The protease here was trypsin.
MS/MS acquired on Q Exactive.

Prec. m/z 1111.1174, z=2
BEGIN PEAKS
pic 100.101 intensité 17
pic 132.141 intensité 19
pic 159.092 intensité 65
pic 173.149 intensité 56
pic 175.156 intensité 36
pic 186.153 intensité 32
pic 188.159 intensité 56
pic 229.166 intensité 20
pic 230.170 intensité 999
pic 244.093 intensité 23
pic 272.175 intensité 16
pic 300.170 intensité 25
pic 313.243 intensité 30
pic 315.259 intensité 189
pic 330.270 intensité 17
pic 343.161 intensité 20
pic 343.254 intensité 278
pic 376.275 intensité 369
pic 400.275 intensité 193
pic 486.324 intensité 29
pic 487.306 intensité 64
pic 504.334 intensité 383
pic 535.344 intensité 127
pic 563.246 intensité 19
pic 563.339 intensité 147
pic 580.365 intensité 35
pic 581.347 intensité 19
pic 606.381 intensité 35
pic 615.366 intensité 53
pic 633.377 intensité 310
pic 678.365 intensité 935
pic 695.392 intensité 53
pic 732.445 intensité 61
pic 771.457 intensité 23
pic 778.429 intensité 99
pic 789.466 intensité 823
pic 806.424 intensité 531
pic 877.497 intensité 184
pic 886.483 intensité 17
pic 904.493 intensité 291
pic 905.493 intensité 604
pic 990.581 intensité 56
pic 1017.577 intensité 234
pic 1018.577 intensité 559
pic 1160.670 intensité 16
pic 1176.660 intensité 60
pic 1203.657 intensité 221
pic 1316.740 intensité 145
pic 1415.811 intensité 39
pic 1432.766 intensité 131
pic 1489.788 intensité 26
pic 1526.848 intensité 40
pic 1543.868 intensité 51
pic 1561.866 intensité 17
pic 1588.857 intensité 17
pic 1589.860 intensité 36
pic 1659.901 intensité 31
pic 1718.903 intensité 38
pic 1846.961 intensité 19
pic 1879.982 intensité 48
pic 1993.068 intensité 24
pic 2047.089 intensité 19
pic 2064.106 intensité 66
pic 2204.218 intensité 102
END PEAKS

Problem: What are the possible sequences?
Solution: [TMT6plex]-LGYDQVLWLDGVEQK[TMT6plex]
Reliability: 99%

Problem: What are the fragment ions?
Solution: {"159.092": "W immonium", "230.170": "cleaved tag", "244.093": "internal DQ", "272.175": "internal LW-CO", "300.170": "internal LW", "315.259": "a1", "343.161": "internal DQV", "343.254": "b1", "376.275": "y1", "400.275": "b2", "486.324": "y2-H2O", "487.306": "y2-NH3", "504.334": "y2", "535.344": "a3", "563.339": "b3", "615.366": "y3-H2O", "633.377": "y3", "678.365": "b4", "732.445": "y4", "771.457": "y5-H2O", "778.429": "a5", "789.466": "y5", "806.424": "b5", "877.497": "a6", "886.483": "y6-H2O", "904.493": "y6", "905.493": "b6", "990.581": "a7", "1017.577": "y7", "1018.577": "b7", "1203.657": "y8", "1316.740": "y9", "1415.811": "y10", "1432.766": "b10", "1489.788": "b11", "1526.848": "y11-NH3", "1543.868": "y11", "1588.857": "b12"}

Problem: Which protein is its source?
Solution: Probable branched-chain-amino-acid aminotransferase (ilvE, P63512), residues 214 to 228.

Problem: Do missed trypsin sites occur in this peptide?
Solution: Missed cleavages: none.

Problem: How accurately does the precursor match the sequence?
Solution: The deviation from the calculated m/z of 1111.1171 is +0.3 ppm.